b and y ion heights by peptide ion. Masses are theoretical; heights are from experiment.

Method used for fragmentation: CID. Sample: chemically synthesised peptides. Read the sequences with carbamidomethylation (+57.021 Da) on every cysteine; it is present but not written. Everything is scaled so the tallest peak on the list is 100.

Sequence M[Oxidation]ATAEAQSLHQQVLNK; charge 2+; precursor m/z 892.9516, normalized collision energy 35
261.156	7	y2
320.127	5	b3
374.240	27	y3
391.165	3	b4
473.308	18	y4
490.288	1	y8^2
520.207	11	b5
591.244	8	b6
597.833	4	y10^2
601.367	26	y5
633.352	10	y11^2
656.801	13	b12^2
697.873	15	y12^2
706.335	24	b13^2
719.303	13	b7
729.425	47	y6
733.392	22	y13^2
762.877	13	b14^2
783.915	59	y14^2
806.335	10	b8
819.434	25	y15^2
819.899	25	b15^2
866.484	100	y7
919.419	6	b9
979.568	24	y8
1056.478	39	b10
1066.600	82	y9
1184.536	30	b11
1194.659	42	y10
1265.696	57	y11
1312.595	23	b12
1394.739	29	y12
1411.663	61	b13
1465.776	16	y13
1524.748	37	b14
1566.823	2	y14
1638.790	3	b15

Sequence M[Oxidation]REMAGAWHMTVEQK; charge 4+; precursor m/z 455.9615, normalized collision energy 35
138.089	1	y2^2
147.113	3	y1
217.097	1	b3^2
252.145	1	y4^2
275.171	7	y2
282.617	17	b4^2
291.481	1	y7^3
302.669	1	y5^2
304.144	14	b2
318.136	14	b5^2
346.646	11	b6^2
353.508	6	y8^3
362.825	7	b9^3
368.189	4	y6^2
377.187	9	y9^3
382.165	5	b7^2
396.194	9	y10^3
404.214	4	y3
406.505	4	b10^3
419.873	7	y11^3
433.186	13	b3
436.718	48	y7^2
440.188	86	b11^3
463.553	1	y12^3
473.211	1	b12^3
503.282	5	y4
506.567	1	y13^3
516.225	5	b13^3
529.758	39	y8^2
543.734	8	b9^2
558.601	5	y14^3
564.227	87	b4
565.277	41	y9^2
593.787	100	y10^2
604.330	11	y5
609.254	6	b10^2
629.306	38	y11^2
635.264	7	b5
659.778	5	b11^2
692.285	2	b6
709.312	7	b12^2
735.371	8	y6
759.347	1	y13^2
763.323	2	b7
773.834	2	b13^2
872.429	1	y7
949.402	1	b8

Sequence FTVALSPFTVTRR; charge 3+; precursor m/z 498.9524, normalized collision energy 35
166.114	1	y2^2
175.119	1	y1
216.638	1	y3^2
249.123	11	b2
266.172	1	y4^2
316.696	1	y5^2
331.220	2	y2
348.192	1	b3
390.230	1	y6^2
419.229	3	b4
432.268	1	y3
438.756	1	y7^2
482.272	11	y8^2
531.336	1	y4
532.313	1	b5
538.814	13	y9^2
574.333	41	y10^2
619.345	1	b6
623.867	100	y11^2
632.384	1	y5
660.869	1	b12^2
674.391	8	y12^2
716.398	1	b7
779.452	1	y6
863.466	1	b8
876.505	1	y7

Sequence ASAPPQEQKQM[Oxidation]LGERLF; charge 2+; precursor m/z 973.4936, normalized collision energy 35
327.166	1	b4
424.219	1	b5
435.271	3	y3
469.241	1	b9^2
505.260	1	y8^2
533.270	1	b10^2
552.278	1	b6
564.314	1	y4
569.308	1	y9^2
606.788	1	b11^2
621.336	6	y5
633.337	1	y10^2
663.330	1	b12^2
681.320	2	b7
697.858	1	y11^2
734.420	3	y6
756.362	1	b14^2
761.888	1	y12^2
809.379	2	b8
810.414	4	y13^2
834.412	3	b15^2
858.941	100	y14^2
881.455	4	y7
890.954	6	b16^2
894.459	14	y15^2
937.474	2	b9
937.975	2	y16^2
1009.514	4	y8
1065.532	2	b10
1137.609	3	y9
1212.568	1	b11
1265.667	5	y10
1325.652	2	b12
1382.673	1	b13
1394.710	2	y11
1511.716	1	b14
1522.768	1	y12
1619.821	4	y13
1667.817	1	b15
1716.874	1	y14

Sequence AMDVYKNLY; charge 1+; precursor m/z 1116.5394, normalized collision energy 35
318.112	3	b3
417.180	6	b4
537.303	11	y4
580.244	15	b5
700.366	12	y5
708.339	9	b6
799.435	8	y6
822.381	30	b7
914.462	6	y7
935.466	100	b8
1045.502	1	y8

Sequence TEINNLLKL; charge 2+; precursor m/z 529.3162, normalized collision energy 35
231.098	48	b2
260.197	50	y2
344.182	10	b3
373.281	18	y3
414.271	6	y7^2
458.225	4	b4
463.769	13	b8^2
478.792	2	y8^2
486.365	6	y4
572.267	5	b5
600.408	8	y5
685.352	16	b6
714.451	40	y6
798.436	69	b7
827.535	100	y7
926.531	17	b8
956.578	2	y8

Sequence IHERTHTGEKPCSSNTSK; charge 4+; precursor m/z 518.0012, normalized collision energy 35
147.113	1	y1
234.145	6	y2
251.150	10	b2
319.174	2	b5^2
335.193	1	y3
379.845	1	y10^3
380.193	3	b3
387.704	9	b6^2
397.207	1	b10^3
398.852	1	y11^3
432.535	2	y12^3
438.228	3	b7^2
440.695	9	y8^2
466.738	2	b8^2
482.902	3	b12^3
504.743	8	y9^2
531.260	1	b9^2
536.267	1	y5
536.294	1	b4
540.923	3	b14^3
563.937	14	y15^3
569.264	1	y10^2
578.937	2	b15^3
595.307	10	b10^2
597.775	11	y11^2
606.951	100	y16^3
612.620	3	b16^3
623.299	3	y6
643.834	1	b11^2
648.298	15	y12^2
652.638	29	y17^3
716.828	1	y13^2
723.849	1	b12^2
767.352	2	y14^2
767.365	2	b13^2
774.401	3	b6
783.330	1	y7
810.881	1	b14^2
880.383	4	y8
909.924	1	y16^2
918.426	1	b16^2
1008.478	1	y9

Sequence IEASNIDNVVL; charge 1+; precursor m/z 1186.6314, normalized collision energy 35
330.239	1	y3
401.203	1	b4
444.282	1	y4
515.246	2	b5
628.330	6	b6
672.393	1	y6
743.357	6	b7
786.436	1	y7
857.400	5	b8
873.468	1	y8
944.505	2	y9
956.468	100	b9
1055.537	79	b10
1073.547	6	y10

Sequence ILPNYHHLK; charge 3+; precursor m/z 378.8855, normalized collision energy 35
147.113	1	y1
199.132	100	y3^2
227.175	82	b2
260.197	1	y2
267.661	1	y4^2
349.193	1	y5^2
369.700	1	b6^2
397.256	1	y3
406.214	1	y6^2
438.230	1	b7^2
438.271	1	b4
494.772	1	b8^2
511.283	16	y8^2
534.315	1	y4
601.334	1	b5
697.378	2	y5
811.421	1	y6
875.452	1	b7

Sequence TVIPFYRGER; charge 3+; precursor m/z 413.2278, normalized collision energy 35
175.119	1	y1
201.123	12	b2
259.146	1	y4^2
314.207	4	b3
340.677	1	y5^2
361.183	1	y3
462.738	36	y7^2
467.761	1	b8^2
517.284	1	y4
519.280	100	y8^2
532.282	1	b9^2
558.329	1	b5
568.814	2	y9^2

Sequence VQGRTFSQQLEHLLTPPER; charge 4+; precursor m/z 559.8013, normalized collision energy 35
175.119	5	y1
201.111	3	y3^2
221.132	2	b4^2
228.134	25	b2
249.637	28	y4^2
285.156	2	b3
300.161	7	y5^2
304.162	2	y2
321.519	2	y8^3
345.190	3	b6^2
401.214	19	y3
402.228	8	y10^3
413.245	7	y7^2
441.257	3	b4
452.735	9	b8^2
471.241	35	b12^3
481.775	27	y8^2
487.600	6	y12^3
498.267	100	y4
508.935	86	b13^3
516.765	38	b9^2
542.305	52	b5
546.296	42	y9^2
546.630	40	b14^3
565.634	7	y14^3
573.307	6	b10^2
580.313	66	b15^3
599.315	61	y5
599.316	61	y15^3
602.838	27	y10^2
612.664	5	b16^3
637.828	7	b11^2
651.350	7	y16^3
666.867	20	y11^2
688.029	4	b18^3
689.373	22	b6
706.357	63	b12^2
712.399	35	y6
713.043	75	y18^3
730.896	18	y12^2
762.900	59	b13^2
774.412	25	y13^2
776.405	8	b7
819.442	45	b14^2
825.483	7	y7
869.965	42	b15^2
898.471	2	y15^2
904.464	3	b8
918.492	7	b16^2
962.542	2	y8
967.018	1	b17^2
976.521	1	y16^2
1031.539	1	b18^2
1032.522	1	b9
1091.584	1	y9
1145.606	1	b10
1274.649	1	b11

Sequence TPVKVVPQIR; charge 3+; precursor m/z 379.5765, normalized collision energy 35
144.605	1	y2^2
175.119	2	y1
199.108	9	b2
208.634	1	y3^2
257.161	100	y4^2
263.173	2	b5^2
288.203	11	y2
306.695	3	y5^2
312.708	58	b6^2
356.229	1	y6^2
361.234	11	b7^2
416.262	17	y3
420.277	9	y7^2
425.263	6	b8^2
426.271	4	b4
469.811	29	y8^2
481.805	1	b9^2
513.314	95	y4
518.337	62	y9^2
525.340	8	b5
612.383	3	y5
624.408	26	b6
711.451	4	y6
721.461	1	b7
839.546	1	y7
849.519	1	b8
938.615	1	y8

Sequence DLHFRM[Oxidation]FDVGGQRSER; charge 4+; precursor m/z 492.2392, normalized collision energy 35
152.584	1	y2^2
175.119	5	y1
183.103	2	y4^3
183.592	2	b3^2
223.787	1	b5^3
225.789	1	y5^3
229.118	5	b2
244.796	1	y6^3
257.126	1	b4^2
272.799	1	b6^3
274.151	1	y4^2
304.162	1	y2
321.822	2	b7^3
338.180	1	y5^2
360.164	1	b8^3
366.177	26	b3
366.691	26	y6^2
393.187	1	b9^3
408.695	4	b6^2
412.194	1	b10^3
431.201	8	b11^3
433.203	1	y11^3
482.229	6	b7^2
485.237	4	y12^3
513.246	100	b4
525.921	2	b13^3
539.742	15	b8^2
547.295	1	y4
554.932	1	b14^3
575.784	14	y10^2
579.946	100	y14^3
589.277	6	b9^2
597.946	10	b15^3
617.641	10	y15^3
617.787	10	b10^2
646.298	2	b11^2
649.301	15	y11^2
669.347	2	b5
675.353	1	y5
710.327	1	b12^2
727.352	1	y12^2
732.375	1	y6
788.378	1	b13^2
789.396	1	y7
816.382	1	b6
869.416	1	y14^2
888.465	1	y8
896.415	1	b15^2
925.958	1	y15^2
963.451	1	b7
1078.477	1	b8
1177.546	1	b9

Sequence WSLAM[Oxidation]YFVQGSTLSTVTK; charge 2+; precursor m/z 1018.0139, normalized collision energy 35
347.229	11	y3
387.203	7	b3
447.251	6	y9^2
448.277	14	y4
458.240	95	b4
511.280	4	y10^2
535.309	26	y5
560.814	12	y11^2
605.275	8	b5
634.348	22	y12^2
648.393	12	y6
715.880	3	y13^2
749.440	23	y7
768.339	13	b6
789.398	10	y14^2
824.916	12	y15^2
836.472	13	y8
881.458	15	y16^2
893.494	100	y9
915.407	35	b7
1021.552	5	y10
1120.621	91	y11
1142.534	20	b9
1199.555	8	b10
1267.689	55	y12
1286.587	4	b11
1387.635	5	b12
1430.753	68	y13
1500.719	10	b13
1577.788	24	y14
1648.825	5	y15
1761.909	3	y16
1787.867	3	b16
1888.915	6	b17